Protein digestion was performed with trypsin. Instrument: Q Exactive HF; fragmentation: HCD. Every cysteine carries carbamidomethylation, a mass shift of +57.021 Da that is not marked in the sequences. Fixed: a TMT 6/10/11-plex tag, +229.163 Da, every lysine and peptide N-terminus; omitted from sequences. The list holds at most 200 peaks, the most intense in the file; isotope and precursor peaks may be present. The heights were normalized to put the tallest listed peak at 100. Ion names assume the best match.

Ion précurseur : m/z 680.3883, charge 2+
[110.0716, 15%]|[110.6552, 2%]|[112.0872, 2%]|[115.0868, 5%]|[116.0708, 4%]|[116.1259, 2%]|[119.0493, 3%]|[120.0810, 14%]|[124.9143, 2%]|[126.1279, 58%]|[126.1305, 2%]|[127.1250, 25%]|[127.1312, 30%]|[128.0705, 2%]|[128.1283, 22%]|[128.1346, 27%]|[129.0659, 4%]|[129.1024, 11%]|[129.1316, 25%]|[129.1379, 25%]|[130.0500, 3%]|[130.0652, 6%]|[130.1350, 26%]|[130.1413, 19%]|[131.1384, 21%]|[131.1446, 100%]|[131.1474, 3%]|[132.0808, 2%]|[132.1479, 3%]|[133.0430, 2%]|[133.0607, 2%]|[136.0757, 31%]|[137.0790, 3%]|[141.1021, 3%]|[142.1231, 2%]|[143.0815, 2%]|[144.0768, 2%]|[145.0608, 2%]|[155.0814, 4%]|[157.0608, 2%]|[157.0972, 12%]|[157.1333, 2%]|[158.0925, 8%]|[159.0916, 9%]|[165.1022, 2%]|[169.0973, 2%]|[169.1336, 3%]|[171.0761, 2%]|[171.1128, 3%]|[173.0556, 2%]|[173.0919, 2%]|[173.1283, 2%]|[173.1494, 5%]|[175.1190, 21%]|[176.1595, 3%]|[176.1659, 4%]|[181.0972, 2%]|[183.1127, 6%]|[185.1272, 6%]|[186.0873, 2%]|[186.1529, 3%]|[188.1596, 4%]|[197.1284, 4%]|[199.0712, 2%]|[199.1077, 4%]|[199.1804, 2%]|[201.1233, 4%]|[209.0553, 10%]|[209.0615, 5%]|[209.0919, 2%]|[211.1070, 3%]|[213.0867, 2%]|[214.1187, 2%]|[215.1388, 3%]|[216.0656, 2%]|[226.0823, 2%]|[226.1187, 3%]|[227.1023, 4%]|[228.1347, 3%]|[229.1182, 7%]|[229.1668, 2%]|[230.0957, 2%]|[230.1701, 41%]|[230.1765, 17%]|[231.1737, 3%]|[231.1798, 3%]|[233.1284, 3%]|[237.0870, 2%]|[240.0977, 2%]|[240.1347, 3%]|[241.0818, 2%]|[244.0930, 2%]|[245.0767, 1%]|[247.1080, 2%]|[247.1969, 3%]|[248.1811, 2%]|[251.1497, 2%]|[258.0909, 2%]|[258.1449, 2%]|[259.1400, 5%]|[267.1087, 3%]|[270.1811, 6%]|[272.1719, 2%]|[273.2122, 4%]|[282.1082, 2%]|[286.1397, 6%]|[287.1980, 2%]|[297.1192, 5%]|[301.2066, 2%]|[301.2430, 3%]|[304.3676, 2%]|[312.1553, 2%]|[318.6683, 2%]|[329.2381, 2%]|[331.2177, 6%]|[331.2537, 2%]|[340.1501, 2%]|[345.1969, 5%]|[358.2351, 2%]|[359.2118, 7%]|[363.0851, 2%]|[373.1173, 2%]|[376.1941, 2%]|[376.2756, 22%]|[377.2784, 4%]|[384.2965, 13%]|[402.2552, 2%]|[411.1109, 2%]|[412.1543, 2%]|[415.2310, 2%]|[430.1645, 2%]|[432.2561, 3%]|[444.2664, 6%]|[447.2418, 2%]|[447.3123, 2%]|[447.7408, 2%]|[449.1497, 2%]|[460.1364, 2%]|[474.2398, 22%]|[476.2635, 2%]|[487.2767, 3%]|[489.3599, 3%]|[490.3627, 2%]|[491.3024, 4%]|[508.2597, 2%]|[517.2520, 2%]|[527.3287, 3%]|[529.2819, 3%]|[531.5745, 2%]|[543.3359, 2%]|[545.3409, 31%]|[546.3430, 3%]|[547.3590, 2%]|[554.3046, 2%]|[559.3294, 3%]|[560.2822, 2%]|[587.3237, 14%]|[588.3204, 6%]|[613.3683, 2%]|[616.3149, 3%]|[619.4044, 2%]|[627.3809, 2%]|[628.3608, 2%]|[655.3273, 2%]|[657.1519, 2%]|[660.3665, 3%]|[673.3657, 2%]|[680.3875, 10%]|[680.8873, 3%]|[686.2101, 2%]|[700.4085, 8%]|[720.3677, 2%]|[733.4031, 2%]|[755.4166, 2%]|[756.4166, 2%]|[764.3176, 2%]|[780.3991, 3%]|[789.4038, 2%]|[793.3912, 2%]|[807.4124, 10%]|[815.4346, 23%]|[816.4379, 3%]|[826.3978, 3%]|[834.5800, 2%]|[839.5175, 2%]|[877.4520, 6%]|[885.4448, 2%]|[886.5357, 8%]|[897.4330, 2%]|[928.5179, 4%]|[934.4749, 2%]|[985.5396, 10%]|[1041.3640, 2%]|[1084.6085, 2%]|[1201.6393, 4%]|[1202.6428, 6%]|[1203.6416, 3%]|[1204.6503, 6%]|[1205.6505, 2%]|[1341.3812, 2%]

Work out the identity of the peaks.
175.1190 y1+; 432.2561 y4+; 545.3409 y5+; 660.3665 y6+; 886.5357 y8+; 359.2118 b1+; 474.2398 b2+; 587.3237 b3+; 700.4085 b4+; 815.4346 b5+; 928.5179 b6+; 985.5396 b7+; 1084.6085 b8+; 158.0925 y1-NH3+; 259.1400 y2-NH3+; 415.2310 y4-NH3+; 527.3287 y5-H2O+; 331.2177 a1+; 559.3294 a3+; 680.3875 precursor++; 240.1347 int. GVT-H2O; 258.1449 int. GVT; 270.1811 int. LGV; 286.1397 int. DLG; 112.0872 imm. R-NH3; 230.1701 tag ion; 126.1279 reporter; 126.1305 reporter; 127.1250 reporter; 127.1312 reporter; 128.1283 reporter; 128.1346 reporter; 129.1316 reporter; 129.1379 reporter; 130.1350 reporter; 130.1413 reporter; 131.1384 reporter; 131.1446 reporter; 131.1474 reporter; 132.1479 reporter 13C; 231.1737 tag ion 13C; 546.3430 y5+ 13C; 680.8873 precursor++ 13C; 816.4379 b5+ 13C

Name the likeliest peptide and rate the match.
EDLIDLGVTR
Match confidence: 99%

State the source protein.
SH3 and multiple ankyrin repeat domains protein 2 (SHANK2, Q9UPX8), residues 1823 to 1832.

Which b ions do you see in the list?
b1, b2, b3, b4, b5, b6, b7 and b8.

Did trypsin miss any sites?
No missed sites.

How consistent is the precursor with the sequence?
Compared with the calculated m/z (680.3877), the error amounts to +0.9 ppm.